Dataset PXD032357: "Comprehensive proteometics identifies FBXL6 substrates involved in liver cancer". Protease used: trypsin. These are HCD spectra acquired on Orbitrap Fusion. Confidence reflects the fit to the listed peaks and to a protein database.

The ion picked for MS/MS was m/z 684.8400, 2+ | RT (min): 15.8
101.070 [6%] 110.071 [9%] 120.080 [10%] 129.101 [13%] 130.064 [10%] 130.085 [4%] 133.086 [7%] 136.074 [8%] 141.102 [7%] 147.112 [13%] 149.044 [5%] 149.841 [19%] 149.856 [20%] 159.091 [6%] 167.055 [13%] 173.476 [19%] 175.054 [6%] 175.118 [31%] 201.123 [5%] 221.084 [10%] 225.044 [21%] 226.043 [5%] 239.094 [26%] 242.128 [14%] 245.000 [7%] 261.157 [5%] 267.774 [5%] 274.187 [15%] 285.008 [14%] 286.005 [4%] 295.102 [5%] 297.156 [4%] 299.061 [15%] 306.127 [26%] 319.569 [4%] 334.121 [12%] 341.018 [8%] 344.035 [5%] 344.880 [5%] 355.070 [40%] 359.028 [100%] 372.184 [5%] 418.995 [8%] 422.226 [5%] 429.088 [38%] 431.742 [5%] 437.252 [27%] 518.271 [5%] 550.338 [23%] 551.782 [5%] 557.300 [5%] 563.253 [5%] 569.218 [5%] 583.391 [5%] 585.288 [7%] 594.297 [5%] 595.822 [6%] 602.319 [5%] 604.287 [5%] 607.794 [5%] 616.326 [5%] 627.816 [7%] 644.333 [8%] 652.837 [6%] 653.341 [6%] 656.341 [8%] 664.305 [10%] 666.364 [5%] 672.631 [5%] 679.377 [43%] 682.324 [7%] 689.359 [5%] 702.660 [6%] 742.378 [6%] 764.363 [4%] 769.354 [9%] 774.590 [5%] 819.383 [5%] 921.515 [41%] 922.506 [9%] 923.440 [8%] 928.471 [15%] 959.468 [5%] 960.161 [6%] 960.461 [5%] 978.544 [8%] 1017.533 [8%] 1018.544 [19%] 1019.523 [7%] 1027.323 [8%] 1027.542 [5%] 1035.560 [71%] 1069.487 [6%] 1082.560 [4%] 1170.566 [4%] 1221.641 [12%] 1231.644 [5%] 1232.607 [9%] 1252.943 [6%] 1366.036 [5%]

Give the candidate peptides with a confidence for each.
- M(ox)WNK(gg)ELYVR, almost certain

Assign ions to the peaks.
y7 (1035.560); y5 (679.377); y6 (921.515); y1 (175.118); y3 (437.252); a2 (306.127); y4 (550.338); y7-NH3 (1018.544); y2 (274.187); b2 (334.121); y8 (1221.641); imm(Y) (136.074); y7-H2O (1017.533); parent-CH4SO(2+) M+1 (653.341); parent-CH4SO(2+) (652.837); imm(W) (159.091); y8-H2O(2+) (602.319)

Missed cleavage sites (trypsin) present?
Zero.

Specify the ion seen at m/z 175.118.
m/z 175.118, ion y1, the last residue (R), charge 1+.

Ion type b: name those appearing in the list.
b2.